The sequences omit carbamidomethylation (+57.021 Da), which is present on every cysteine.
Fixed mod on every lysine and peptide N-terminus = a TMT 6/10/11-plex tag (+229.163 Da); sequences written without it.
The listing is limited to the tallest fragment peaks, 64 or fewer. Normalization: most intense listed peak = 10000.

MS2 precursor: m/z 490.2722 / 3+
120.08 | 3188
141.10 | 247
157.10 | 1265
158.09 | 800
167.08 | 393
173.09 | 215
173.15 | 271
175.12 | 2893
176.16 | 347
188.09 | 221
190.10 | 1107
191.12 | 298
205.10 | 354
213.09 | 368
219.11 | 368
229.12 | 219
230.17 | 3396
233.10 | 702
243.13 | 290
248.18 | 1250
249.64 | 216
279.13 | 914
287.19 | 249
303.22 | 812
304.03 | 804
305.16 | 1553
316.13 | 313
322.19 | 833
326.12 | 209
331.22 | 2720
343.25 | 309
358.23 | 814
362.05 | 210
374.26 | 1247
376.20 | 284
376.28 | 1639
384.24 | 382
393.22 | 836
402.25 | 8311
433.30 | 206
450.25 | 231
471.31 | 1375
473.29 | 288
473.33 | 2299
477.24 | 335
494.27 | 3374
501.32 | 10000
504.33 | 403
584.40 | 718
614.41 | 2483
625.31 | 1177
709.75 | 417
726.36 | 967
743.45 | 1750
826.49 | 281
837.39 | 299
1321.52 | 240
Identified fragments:
y1 +R: 175.12
y2 +F: 322.19
y3 +A: 393.22
y4 +T: 494.27
y5 +M: 625.31
y6 +T: 726.36
b1 +T: 331.22
b2 +A: 402.25
b3 +V: 501.32
b4 +L: 614.41
b5 +E: 743.45
y1-NH3: 158.09
y2-NH3: 305.16
y3-NH3: 376.20
y4-NH3: 477.24
y7-H2O: 837.39
b2-H2O: 384.24
b6-H2O: 826.49
a1: 303.22
a2: 374.26
a3: 473.33
internal-TA: 173.09
internal-AF-CO: 191.12
internal-TM-CO: 205.10
internal-AF: 219.11
internal-TM: 233.10
internal-LE: 243.13
imm. F: 120.08
intact tag: 230.17
Ranked matches: {"TAVLETMTAFR": "very strong"}
Elemental formula: C62[13C]4H110N15[15N]O19S | Matched intensity: 77% | Source protein: Delta-aminolevulinic acid dehydratase (Alad, P10518) | Protein's organism: Mus musculus

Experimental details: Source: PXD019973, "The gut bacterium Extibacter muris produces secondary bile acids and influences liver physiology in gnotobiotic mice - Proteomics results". The biological material was derived from Mus musculus. Recorded for this sample: material: liver. Proteolysis was carried out with trypsin. Run on Q Exactive HF.